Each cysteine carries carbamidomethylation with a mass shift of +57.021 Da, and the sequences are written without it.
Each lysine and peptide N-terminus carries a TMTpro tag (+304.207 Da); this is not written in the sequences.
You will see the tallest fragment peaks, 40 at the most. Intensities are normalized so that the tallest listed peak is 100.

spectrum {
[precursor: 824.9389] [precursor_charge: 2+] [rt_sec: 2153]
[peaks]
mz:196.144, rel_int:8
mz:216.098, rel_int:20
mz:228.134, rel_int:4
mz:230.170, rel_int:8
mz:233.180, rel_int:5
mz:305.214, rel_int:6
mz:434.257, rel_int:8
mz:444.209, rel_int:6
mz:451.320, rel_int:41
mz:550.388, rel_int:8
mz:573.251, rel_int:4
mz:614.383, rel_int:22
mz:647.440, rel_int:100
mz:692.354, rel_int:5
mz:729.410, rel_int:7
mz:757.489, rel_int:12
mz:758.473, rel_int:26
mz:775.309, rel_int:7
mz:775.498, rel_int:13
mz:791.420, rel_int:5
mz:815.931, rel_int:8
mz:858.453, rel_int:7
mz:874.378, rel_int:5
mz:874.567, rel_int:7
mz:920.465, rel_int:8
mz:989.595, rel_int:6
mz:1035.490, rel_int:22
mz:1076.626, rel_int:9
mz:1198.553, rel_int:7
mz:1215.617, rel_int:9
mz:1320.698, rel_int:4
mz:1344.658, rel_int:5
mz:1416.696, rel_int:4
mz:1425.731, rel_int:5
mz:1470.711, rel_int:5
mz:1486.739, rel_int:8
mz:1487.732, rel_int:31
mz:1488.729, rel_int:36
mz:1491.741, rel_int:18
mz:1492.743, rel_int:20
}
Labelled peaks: 451.320 is y1 +K, 614.383 is y2 +Y, 729.410 is y3 +D, 858.453 is y4 +E, 1215.617 is y8, 434.257 is b1 +E, 692.354 is b4 +GNS, 791.420 is b5 +V, 920.465 is b6 +E, 1035.490 is b7 +D, 1198.553 is b8 +Y, 815.931 is p-H2O^2, 305.214 is cleaved tag
Possible identities:
#1 EGNSVEDYK	confident, 99%
Mods: only the fixed ones
Theoretical neutral mass: 1647.8601 Da
Error: +1.9 ppm
Matched intensity: 29%
Cleavages seen: 6 of 8
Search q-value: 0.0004
Species: Mus musculus
Observed mass: 1647.863 Da
Order not shown by the fragments: G2-S4

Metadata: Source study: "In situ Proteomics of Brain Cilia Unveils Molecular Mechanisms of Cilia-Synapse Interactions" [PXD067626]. The sample analysed here came from Mus musculus. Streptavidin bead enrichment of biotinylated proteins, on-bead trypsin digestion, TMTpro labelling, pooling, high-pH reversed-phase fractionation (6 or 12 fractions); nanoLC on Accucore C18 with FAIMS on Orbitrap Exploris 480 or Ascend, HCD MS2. Recorded for this sample: extract: streptavidin-enriched biotinylated proteins; fraction: fraction 1. Protease used: trypsin. The peptide ions were fragmented by HCD.